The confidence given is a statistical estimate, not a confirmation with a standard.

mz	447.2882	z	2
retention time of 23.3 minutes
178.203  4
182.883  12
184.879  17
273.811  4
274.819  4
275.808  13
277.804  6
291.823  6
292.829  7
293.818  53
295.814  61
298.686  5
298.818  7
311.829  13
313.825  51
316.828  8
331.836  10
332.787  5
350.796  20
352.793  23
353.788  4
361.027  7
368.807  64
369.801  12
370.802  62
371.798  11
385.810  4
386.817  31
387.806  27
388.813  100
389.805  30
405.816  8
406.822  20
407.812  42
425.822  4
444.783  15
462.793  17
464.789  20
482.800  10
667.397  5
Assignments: 298.686 (y5++), 667.397 (y6+)
Candidate peptides:
#1 LLAHKVGR 90%
Modified residues: none; Molecular formula: C40H72N14O9; Calculated monoisotopic mass: 892.5607 Da; Bond coverage: 2 of 7; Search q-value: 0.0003; Neutral mass: 892.562 Da; Order not fixed by the main ion series: H4-R8

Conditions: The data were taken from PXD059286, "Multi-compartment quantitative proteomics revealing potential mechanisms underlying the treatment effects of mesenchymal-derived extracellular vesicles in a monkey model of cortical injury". The origin of the sample is Macaca mulatta. Experimental condition: material: depleted plasma; health: cortical injury of primary motor cortex; time: 14 days after injury (before second infusion). The digest was prepared with trypsin. Instrument: Orbitrap Fusion Lumos, HCD.